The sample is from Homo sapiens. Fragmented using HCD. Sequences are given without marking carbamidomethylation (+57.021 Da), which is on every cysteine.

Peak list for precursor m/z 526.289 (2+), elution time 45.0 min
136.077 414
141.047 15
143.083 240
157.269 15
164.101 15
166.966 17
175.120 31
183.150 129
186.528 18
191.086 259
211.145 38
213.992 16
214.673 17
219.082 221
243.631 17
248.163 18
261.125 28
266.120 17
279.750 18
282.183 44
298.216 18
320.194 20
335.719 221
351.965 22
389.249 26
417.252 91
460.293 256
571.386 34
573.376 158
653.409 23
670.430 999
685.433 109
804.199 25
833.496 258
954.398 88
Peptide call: SMYPIALTR (very high, 99%)
Modifications: none; Formula: C47H78N12O13S; Theoretical neutral mass: 1050.5532 Da; Matched intensity: 81%; From protein: Zinc finger protein Aiolos (IKZF3, Q9UKT9); Location: 340-348; Precursor neutral mass: 1050.563 Da; Order not fixed by the main ion series: S1-M2, A6-T8
Peaks accounted for:
136.077 414 Y immonium
141.047 15 ?
143.083 240 ?
157.269 15 ?
164.101 15 ?
166.966 17 ?
175.120 31 y1+
183.150 129 PI-CO internal
186.528 18 ?
191.086 259 a2+
211.145 38 PI internal
213.992 16 ?
214.673 17 ?
219.082 221 b2+
243.631 17 ?
248.163 18 ?
261.125 28 YP internal
266.120 17 ?
279.750 18 ?
282.183 44 PIA internal
298.216 18 IAL internal
320.194 20 ?
335.719 221 y6++
351.965 22 ?
389.249 26 ?
417.252 91 y7++
460.293 256 y4+
571.386 34 ?
573.376 158 y5+
653.409 23 y6-NH3+
670.430 999 y6+
685.433 109 ?
804.199 25 ?
833.496 258 y7+
954.398 88 ?